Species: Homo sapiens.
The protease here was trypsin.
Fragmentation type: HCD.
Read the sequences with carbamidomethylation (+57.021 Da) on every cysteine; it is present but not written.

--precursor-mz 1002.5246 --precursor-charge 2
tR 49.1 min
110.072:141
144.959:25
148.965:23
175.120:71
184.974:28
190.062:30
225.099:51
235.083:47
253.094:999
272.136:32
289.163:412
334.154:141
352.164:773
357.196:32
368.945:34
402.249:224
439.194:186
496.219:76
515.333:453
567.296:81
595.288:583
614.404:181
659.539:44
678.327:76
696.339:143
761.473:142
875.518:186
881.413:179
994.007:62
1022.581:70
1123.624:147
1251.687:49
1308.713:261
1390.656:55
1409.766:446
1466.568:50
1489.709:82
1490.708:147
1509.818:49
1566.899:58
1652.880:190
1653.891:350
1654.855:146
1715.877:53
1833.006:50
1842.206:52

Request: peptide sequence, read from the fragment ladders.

The precursor sits at m/z 1002.5246 with charge 2+, so the neutral mass is 2003.035 Da.

y ladder, starting at 19.018 for water plus a proton, read from the C-terminus:
y1 175.120: +156.102 = R
y2 289.163: +114.043 = N
y3 402.249: +113.086 = L/I
y4 515.333: +113.084 = L/I
y5 614.404: +99.071 = V
y6 761.473: +147.069 = F
y7 875.518: +114.045 = N
y8 1022.581: +147.063 = F
y9 1123.624: +101.043 = T
y10 1251.687: +128.063 = Q
y11 1308.713: +57.026 = G
y12 1409.766: +101.053 = T
y? 1652.880: +243.114 = a gap that fits D + K, or G + W, or R + S (order open)
From: last y ion; to: whole peptide (MH+); difference: 351.16 = an open gap

Starting from a proton (1.007), the b series reads from the N-terminus:
b2 253.094: +252.087 = a gap that fits D + H (order open)
b3 352.164: +99.070 = V
b4 439.194: +87.030 = S
b5 496.219: +57.025 = G
b6 595.288: +99.069 = V
b7 696.339: +101.051 = T
b9 881.413: +185.074 = a gap that fits A + N, or G + Q (order open)
b? 1390.656: +509.243 = an open gap
b? 1489.709: +99.053 = V
b? 1715.877: +226.168 = possibly L/I + L/I
What remains between the final b ion and the whole peptide (MH+, less water)? 270.15 = a gap that fits N + R (order open)

Combined: [252.087 Da]VSGVTGQTFNFVLLNR. These steps give only the mass of each gap. Leu and Ile weigh the same, so both are written L.

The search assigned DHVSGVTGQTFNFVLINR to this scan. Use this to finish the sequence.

252.087: DH, 252.086 by calculation
Calculated mass 2003.022 Da; observed 2003.035 Da.

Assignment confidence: very strong
Peak annotations:
110.072	imm H
175.120	y1
225.099	a2
235.083	b2-H2O
253.094	b2
272.136	y2-NH3
289.163	y2
334.154	b3-H2O
352.164	b3
402.249	y3
439.194	b4
496.219	b5
515.333	y4
567.296	a6
595.288	b6
614.404	y5
678.327	b7-H2O
696.339	b7
761.473	y6
875.518	y7
881.413	b9
994.007	precursor-NH3++
1022.581	y8
1123.624	y9
1251.687	y10
1308.713	y11
1390.656	b13
1409.766	y12
1489.709	b14
1490.708	b14 isotope
1652.880	y15
1653.891	y15 isotope
1715.877	b16